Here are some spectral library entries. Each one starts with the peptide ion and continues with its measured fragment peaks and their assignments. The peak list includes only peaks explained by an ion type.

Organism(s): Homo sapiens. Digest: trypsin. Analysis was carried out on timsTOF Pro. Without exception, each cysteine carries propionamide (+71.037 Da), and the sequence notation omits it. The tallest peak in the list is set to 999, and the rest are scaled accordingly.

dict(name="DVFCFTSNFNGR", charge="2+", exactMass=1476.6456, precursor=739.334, peaks={
    322.122: (140, "internal-FC"),
    346.186: (169, "y3"),
    362.174: (146, "b3"),
    493.247: (136, "y4"),
    536.221: (101, "b4"),
    558.750: (143, "y9^2"),
    570.237: (62, "internal-FCFT"),
    607.290: (261, "y5"),
    623.276: (99, "y10-18^2"),
    632.282: (141, "y10^2"),
    694.326: (611, "y6"),
    795.376: (976, "y7"),
    925.416: (76, "y8-17"),
    942.440: (999, "y8"),
    1116.494: (373, "y9"),
    1263.551: (144, "y10")
})
Reliability: 0.99

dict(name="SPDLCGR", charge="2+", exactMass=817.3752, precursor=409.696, peaks={
    300.120: (39, "b3"),
    366.179: (44, "y6^2"),
    389.159: (36, "y3-17"),
    406.190: (180, "y3"),
    502.245: (35, "y4-17"),
    519.272: (540, "y4"),
    616.289: (39, "y5-18"),
    634.299: (999, "y5"),
    731.353: (155, "y6")
})
Reliability: 0.98

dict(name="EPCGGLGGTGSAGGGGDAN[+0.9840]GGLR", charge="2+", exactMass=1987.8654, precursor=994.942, peaks={
    383.139: (110, "b3-18"),
    402.247: (357, "y4"),
    440.158: (150, "b4-18"),
    497.185: (999, "b5-18"),
    517.274: (410, "y5"),
    588.311: (390, "y6"),
    610.264: (635, "b6-18"),
    628.285: (121, "b6"),
    667.288: (374, "b7-18"),
    724.309: (144, "b8-18"),
    737.850: (115, "y18^2"),
    766.366: (125, "y19^2"),
    825.354: (253, "b9-18"),
    874.400: (165, "y10"),
    881.895: (116, "y21^2"),
    882.389: (162, "b10-18"),
    931.426: (744, "y11"),
    969.414: (129, "b11-18"),
    985.931: (128, "parent-18^2"),
    1002.457: (229, "y12"),
    1040.442: (82, "b12-18"),
    1089.498: (115, "y13"),
    1146.516: (312, "y14"),
    1304.581: (267, "y16"),
    1361.594: (372, "y17"),
    1362.609: (393, "y17 M+1")
})
Reliability: 0.99

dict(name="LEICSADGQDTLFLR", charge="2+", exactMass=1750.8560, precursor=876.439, peaks={
    215.139: (211, "a2"),
    288.140: (328, "internal-IC"),
    356.222: (308, "b3"),
    435.273: (526, "y3"),
    502.272: (395, "a4"),
    530.267: (445, "b4"),
    548.353: (181, "y4"),
    649.404: (404, "y5"),
    688.336: (238, "b6"),
    698.839: (700, "y12^2"),
    755.372: (438, "y13^2"),
    755.877: (519, "y13^2 M+1"),
    764.436: (589, "y6"),
    867.428: (312, "parent-18^2"),
    949.512: (655, "y8"),
    1064.533: (999, "y9"),
    1135.575: (610, "y10"),
    1222.610: (990, "y11"),
    1396.653: (514, "y12")
})
Reliability: 0.99

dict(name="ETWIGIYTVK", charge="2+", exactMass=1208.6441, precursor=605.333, peaks={
    334.177: (113, "internal-GIY"),
    347.232: (108, "y3"),
    399.166: (296, "b3-18"),
    417.178: (61, "b3"),
    447.258: (60, "internal-IGIY"),
    510.293: (282, "y4"),
    512.248: (60, "b4-18"),
    623.382: (79, "y5"),
    662.387: (49, "y6-18"),
    680.399: (999, "y6"),
    793.484: (452, "y7"),
    979.560: (200, "y8")
})
Reliability: 0.99